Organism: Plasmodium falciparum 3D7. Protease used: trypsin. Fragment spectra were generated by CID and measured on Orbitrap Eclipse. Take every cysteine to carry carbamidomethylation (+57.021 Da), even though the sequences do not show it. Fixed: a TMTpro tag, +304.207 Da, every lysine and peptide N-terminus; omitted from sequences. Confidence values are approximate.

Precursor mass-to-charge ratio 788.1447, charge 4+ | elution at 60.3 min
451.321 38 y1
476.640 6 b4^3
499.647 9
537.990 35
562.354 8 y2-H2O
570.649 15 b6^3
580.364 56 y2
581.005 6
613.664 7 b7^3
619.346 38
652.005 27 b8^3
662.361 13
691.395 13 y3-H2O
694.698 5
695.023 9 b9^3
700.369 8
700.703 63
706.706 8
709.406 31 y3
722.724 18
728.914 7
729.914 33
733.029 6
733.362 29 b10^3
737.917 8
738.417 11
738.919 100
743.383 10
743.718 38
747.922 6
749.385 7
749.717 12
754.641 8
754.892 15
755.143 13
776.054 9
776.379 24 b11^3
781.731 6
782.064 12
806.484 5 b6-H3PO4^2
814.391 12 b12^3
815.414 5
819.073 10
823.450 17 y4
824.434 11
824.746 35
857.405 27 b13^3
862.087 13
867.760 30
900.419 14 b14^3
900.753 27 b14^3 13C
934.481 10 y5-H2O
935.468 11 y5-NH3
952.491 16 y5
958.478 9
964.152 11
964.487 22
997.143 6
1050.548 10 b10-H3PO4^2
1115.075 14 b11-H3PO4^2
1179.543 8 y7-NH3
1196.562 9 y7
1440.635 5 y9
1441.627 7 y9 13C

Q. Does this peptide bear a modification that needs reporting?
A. Modified: yes (phosphorylation on S5).

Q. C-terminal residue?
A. That is lysine (K).

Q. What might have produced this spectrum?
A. KKEES[Phospho]DEDEDENEEK [99%]

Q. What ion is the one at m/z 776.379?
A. The peak at m/z 776.379 comes from b11^3, that is, the first 11 residues (KKEESDEDEDE), charge 3+.

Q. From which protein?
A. Ubiquitin-like domain-containing protein (PF3D7_0819600, Q8IB31), residues 192 to 206.

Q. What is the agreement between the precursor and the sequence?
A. theoretical_mz=788.1434; error=+1.7 ppm.